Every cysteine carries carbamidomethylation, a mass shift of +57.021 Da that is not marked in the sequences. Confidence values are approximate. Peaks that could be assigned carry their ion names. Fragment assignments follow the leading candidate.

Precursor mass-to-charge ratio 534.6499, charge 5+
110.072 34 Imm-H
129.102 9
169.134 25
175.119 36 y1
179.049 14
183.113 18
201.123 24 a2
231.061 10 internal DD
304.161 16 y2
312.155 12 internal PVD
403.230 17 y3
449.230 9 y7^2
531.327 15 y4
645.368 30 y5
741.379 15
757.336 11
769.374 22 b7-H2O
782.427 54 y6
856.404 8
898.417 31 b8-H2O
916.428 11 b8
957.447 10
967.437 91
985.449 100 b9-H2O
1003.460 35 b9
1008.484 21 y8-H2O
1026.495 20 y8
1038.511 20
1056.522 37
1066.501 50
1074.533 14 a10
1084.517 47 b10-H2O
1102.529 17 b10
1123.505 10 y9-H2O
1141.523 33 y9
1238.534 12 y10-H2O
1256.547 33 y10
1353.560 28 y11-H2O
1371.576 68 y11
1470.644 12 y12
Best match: EVGNHLHESVPVDDDEDHNKVER (99%)
Molecular formula: C110H169N35O43
Theoretical neutral mass: 2668.2113 Da
Precursor error: +0.7 ppm
Intensity explained: 72%
Bonds covered: 15 of 22
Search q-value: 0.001
Precursor neutral mass: 2668.213 Da

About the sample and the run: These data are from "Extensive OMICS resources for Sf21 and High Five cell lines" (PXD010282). Organisms in this study: Spodoptera frugiperda and Trichoplusia ni. The sample: strain: Sf21; material: cells; extract: tryptic peptides, high pH reversed-phase prefractionated; method: MaxQuant Andromeda peak list, HCD FTMS. The protein sample was treated with trypsin for digestion. These are deconvoluted peaks, so an ion of higher charge, the precursor included, can appear at its 1+ m/z.